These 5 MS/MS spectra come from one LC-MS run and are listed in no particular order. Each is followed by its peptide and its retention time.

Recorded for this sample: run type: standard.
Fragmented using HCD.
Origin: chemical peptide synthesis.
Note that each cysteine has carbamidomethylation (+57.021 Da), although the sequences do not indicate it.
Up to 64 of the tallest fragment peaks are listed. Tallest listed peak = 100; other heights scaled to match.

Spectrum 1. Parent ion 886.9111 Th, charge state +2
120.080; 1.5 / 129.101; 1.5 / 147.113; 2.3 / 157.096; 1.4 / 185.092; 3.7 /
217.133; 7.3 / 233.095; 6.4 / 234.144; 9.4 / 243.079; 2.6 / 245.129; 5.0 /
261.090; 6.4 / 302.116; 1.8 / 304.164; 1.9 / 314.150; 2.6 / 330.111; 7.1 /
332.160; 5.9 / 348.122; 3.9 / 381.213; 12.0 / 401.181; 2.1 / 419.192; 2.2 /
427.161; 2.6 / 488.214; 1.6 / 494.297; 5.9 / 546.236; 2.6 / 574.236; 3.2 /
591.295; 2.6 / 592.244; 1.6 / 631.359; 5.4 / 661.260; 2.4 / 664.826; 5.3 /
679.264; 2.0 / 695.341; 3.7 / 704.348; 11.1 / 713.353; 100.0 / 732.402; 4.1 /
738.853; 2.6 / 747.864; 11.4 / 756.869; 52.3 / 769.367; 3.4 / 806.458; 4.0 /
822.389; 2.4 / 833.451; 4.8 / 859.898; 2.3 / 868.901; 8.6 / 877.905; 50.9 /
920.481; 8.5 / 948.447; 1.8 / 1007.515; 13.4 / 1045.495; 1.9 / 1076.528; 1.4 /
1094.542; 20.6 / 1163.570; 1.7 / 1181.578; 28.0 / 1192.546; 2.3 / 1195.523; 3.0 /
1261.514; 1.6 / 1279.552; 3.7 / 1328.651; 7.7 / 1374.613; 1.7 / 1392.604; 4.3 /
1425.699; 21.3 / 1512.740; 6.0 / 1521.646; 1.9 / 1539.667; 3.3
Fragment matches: y1 +K at 147.113 | y2 +S at 234.144 | y3 +F at 381.213 | y4 +L at 494.297 | y5 +H at 631.359 | y6 +T at 732.402 | y7 +T at 833.451 | y8 +S at 920.481 | y9 +S at 1007.515 | y10 +S at 1094.542 | y11 +S at 1181.578 | y11^2 at 591.295 | y12 +F at 1328.651 | y12^2 at 664.826 | y13 +P at 1425.699 | y13^2 at 713.353 | y14 +S at 1512.740 | y14^2 at 756.869 | y15^2 +M at 822.389 | b2 +EM at 261.090 | b3 +S at 348.122 | b5 +PF at 592.244 | b13 at 1392.604 | b14 +F at 1539.667 | y1-H2O at 129.101 | y10-H2O at 1076.528 | y11-H2O at 1163.570 | y13-H2O^2 at 704.348 | y14-H2O^2 at 747.864 | b2-H2O at 243.079 | b3-H2O at 330.111 | b4-H2O at 427.161 | b5-H2O at 574.236 | b6-H2O at 661.260 | b12-H2O at 1261.514 | a2 at 233.095 | prec-H2O^2 at 877.905 | int(SP-CO) at 157.096 | int(SP) at 185.092 | int(PF-CO) at 217.133 | int(PF) at 245.129 | int(SPF-H2O) at 314.150 | int(SPF) at 332.160 | int(SPFS) at 419.192 | Imm-F at 120.080
Likeliest peptide: EMSPFSSSSTTHLFSK
Confidence: almost certain, 99%
Other possibilities: n/a
Eluted at 38.0 min

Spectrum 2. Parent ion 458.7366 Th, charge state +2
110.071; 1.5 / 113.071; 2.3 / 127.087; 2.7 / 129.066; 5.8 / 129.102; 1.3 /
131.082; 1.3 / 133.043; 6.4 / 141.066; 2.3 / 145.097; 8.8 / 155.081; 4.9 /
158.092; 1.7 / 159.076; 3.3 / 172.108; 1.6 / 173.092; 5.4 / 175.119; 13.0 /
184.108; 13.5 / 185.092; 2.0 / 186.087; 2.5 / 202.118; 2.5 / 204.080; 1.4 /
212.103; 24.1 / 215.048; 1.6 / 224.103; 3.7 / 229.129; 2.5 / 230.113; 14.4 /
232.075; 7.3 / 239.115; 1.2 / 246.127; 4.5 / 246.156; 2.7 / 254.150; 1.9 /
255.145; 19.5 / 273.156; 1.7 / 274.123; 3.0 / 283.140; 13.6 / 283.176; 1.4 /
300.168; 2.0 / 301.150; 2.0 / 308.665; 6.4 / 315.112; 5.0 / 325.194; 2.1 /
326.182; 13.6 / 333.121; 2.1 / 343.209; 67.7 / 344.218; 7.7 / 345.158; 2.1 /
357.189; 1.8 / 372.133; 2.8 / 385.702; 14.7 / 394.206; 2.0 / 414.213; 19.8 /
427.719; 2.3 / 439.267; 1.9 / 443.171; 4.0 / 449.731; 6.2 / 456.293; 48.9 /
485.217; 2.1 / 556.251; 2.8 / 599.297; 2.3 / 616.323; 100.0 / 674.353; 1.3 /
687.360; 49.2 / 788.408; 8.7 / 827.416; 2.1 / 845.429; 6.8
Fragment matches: y1 +R at 175.119 | y2 +A at 246.156 | y3 +P at 343.209 | y4 +L at 456.293 | y5 +C at 616.323 | y5^2 at 308.665 | y6 +A at 687.360 | y7 +T at 788.408 | y8 +G at 845.429 | b2 +AG at 129.066 | b3 +T at 230.113 | b4 +A at 301.150 | y1-NH3 at 158.092 | y2-NH3 at 229.129 | y3-NH3 at 326.182 | y4-NH3 at 439.267 | y5-NH3 at 599.297 | y7-H2O^2 at 385.702 | y8-H2O at 827.416 | y8-H2O^2 at 414.213 | b3-H2O at 212.103 | b4-H2O at 283.140 | b5-H2O at 443.171 | b6-H2O at 556.251 | a3 at 202.118 | a4 at 273.156 | prec-H2O^2 at 449.731 | int(GT-CO) at 131.082 | int(GT-H2O) at 141.066 | int(TA-CO) at 145.097 | int(TA-H2O) at 155.081 | int(GT) at 159.076 | int(TA) at 173.092 | int(AC-CO) at 204.080 | int(AC) at 232.075 | int(CL-CO) at 246.127 | int(CL) at 274.123 | int(TAC-H2O) at 315.112 | int(TAC) at 333.121 | int(ACL) at 345.158 | Imm-C(cam) at 133.043
Likeliest peptide: AGTACLPAR
Confidence: almost certain, 99%
Other possibilities: n/a
Eluted at 19.4 min

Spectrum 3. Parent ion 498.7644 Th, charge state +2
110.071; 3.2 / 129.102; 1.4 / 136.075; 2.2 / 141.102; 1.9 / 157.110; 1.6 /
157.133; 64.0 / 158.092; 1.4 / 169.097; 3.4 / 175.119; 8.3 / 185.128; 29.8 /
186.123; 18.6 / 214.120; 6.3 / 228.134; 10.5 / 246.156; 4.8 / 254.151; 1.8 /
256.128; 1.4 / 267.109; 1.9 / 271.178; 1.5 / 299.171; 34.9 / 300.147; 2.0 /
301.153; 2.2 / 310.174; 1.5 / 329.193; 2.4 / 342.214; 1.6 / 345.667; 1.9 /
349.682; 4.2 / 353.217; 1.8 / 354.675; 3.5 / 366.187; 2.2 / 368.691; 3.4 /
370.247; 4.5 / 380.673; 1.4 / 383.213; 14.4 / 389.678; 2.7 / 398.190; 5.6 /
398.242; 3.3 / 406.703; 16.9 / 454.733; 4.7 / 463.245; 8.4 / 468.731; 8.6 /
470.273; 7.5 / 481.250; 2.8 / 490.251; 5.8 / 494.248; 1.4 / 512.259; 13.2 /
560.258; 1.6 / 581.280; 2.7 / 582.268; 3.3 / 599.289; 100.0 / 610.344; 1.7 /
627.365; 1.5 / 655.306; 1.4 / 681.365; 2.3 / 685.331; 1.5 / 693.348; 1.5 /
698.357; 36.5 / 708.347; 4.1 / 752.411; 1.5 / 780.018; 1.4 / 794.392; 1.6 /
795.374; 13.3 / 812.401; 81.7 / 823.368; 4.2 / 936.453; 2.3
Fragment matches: y1 +R at 175.119 | y2 +A at 246.156 | y3 +H at 383.213 | y4 +E at 512.259 | y5 +S at 599.289 | y5^2 at 300.147 | y6 +V at 698.357 | y6^2 at 349.682 | y7 +N at 812.401 | y7^2 at 406.703 | y8^2 +L at 463.245 | b2 +AL at 185.128 | b3 +N at 299.171 | b4 +V at 398.242 | y1-NH3 at 158.092 | y3-NH3 at 366.187 | y4-H2O at 494.248 | y5-H2O at 581.280 | y5-NH3 at 582.268 | y7-H2O at 794.392 | y7-NH3 at 795.374 | y7-NH3^2 at 398.190 | y8-NH3^2 at 454.733 | a2 at 157.133 | a3 at 271.178 | a4 at 370.247 | prec-NH3^2 at 490.251 | int(NV-CO) at 186.123 | int(NV) at 214.120 | int(LN) at 228.134 | int(EH) at 267.109 | int(NVS) at 301.153 | Imm-H at 110.071
Likeliest peptide: ALNVSEHAR
Confidence: almost certain, 99%
Other possibilities: n/a
Eluted at 15.8 min

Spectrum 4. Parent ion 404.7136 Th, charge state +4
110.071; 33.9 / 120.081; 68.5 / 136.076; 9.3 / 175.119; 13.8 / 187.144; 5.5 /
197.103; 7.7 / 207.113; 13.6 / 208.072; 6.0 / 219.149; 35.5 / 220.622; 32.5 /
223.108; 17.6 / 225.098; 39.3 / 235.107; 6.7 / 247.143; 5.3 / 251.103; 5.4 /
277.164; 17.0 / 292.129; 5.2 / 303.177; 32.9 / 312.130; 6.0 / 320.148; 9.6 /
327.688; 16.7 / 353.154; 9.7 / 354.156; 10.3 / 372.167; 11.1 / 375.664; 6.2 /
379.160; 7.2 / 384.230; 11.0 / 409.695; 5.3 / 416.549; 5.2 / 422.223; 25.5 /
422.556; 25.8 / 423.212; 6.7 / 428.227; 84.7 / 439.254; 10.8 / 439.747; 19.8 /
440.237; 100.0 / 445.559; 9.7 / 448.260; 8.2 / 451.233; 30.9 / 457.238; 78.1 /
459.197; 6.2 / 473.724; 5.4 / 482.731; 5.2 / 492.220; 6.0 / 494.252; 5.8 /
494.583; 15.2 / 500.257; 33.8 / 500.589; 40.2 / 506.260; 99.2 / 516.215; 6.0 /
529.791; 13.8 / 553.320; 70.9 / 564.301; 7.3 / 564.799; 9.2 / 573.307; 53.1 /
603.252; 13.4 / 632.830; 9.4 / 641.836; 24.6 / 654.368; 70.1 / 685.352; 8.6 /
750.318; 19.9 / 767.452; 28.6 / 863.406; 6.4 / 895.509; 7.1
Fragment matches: y1 +R at 175.119 | y2 +Q at 303.177 | y3 +H at 440.237 | y3^2 at 220.622 | y4 +L at 553.320 | y4^2 at 277.164 | y5 +T at 654.368 | y5^2 at 327.688 | y6 +L at 767.452 | y6^2 at 384.230 | y7 +Q at 895.509 | y7^2 at 448.260 | y8^2 +Y at 529.791 | y9^2 +S at 573.307 | y10^2 +H at 641.836 | y10^3 at 428.227 | y11^2 +S at 685.352 | y11^3 at 457.238 | y12^3 +F at 506.260 | b2 +VF at 247.143 | y3-H2O at 422.223 | y3-NH3 at 423.212 | y7-H2O^2 at 439.254 | y7-NH3^2 at 439.747 | y9-H2O^2 at 564.301 | y9-NH3^2 at 564.799 | y10-H2O^2 at 632.830 | a2 at 219.149 | int(SH-CO) at 197.103 | int(FS-CO) at 207.113 | int(SY-CO) at 223.108 | int(SH) at 225.098 | int(FS) at 235.107 | int(SY) at 251.103 | int(YQ) at 292.129 | int(SHS) at 312.130 | int(FSH-H2O) at 354.156 | int(FSH) at 372.167 | int(SYQ) at 379.160 | int(FSHS) at 459.197 | Imm-H at 110.071 | Imm-F at 120.081 | Imm-Y at 136.076
Likeliest peptide: VFSHSYQLTLHQR
Confidence: almost certain, 99%
Other possibilities: n/a
Eluted at 27.0 min

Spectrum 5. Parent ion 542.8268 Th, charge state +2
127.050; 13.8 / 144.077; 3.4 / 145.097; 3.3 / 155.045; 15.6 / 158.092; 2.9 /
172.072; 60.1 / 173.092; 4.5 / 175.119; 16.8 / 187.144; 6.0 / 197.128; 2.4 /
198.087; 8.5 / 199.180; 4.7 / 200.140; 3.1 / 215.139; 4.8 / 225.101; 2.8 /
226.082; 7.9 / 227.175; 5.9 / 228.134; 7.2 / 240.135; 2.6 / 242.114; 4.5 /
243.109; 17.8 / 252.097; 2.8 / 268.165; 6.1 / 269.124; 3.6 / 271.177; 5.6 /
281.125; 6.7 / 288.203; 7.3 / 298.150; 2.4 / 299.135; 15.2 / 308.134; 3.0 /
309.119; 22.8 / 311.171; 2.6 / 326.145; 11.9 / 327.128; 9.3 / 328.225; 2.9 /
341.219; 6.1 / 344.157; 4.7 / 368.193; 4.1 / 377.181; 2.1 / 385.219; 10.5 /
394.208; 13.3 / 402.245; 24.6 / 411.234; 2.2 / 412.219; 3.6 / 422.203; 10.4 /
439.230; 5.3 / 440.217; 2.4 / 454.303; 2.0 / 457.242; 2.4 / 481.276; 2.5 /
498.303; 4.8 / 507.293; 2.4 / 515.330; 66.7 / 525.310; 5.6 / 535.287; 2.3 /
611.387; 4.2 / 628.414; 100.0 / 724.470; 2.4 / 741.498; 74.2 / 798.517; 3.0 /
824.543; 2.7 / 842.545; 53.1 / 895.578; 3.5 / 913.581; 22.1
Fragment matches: y1 +R at 175.119 | y2 +L at 288.203 | y3 +N at 402.245 | y4 +L at 515.330 | y5 +L at 628.414 | y6 +L at 741.498 | y7 +T at 842.545 | y8 +A at 913.581 | b2 +GN at 172.072 | b3 +A at 243.109 | b4 +T at 344.157 | b5 +L at 457.242 | y1-NH3 at 158.092 | y2-NH3 at 271.177 | y3-NH3 at 385.219 | y4-NH3 at 498.303 | y5-NH3 at 611.387 | y6-NH3 at 724.470 | y8-H2O at 895.578 | b2-NH3 at 155.045 | b3-H2O at 225.101 | b3-NH3 at 226.082 | b4-H2O at 326.145 | b4-NH3 at 327.128 | b5-H2O at 439.230 | b5-NH3 at 440.217 | a2 at 144.077 | int(AT-CO) at 145.097 | int(AT) at 173.092 | int(TL-CO) at 187.144 | int(TL-H2O) at 197.128 | int(LL-CO) at 199.180 | int(LN-CO) at 200.140 | int(TL) at 215.139 | int(LL) at 227.175 | int(LN) at 228.134 | int(TLL) at 328.225 | int(LLN) at 341.219 | int(LLLN) at 454.303
Likeliest peptide: GNATLLLNLR
Confidence: almost certain, 99%
Other possibilities: n/a
Eluted at 43.2 min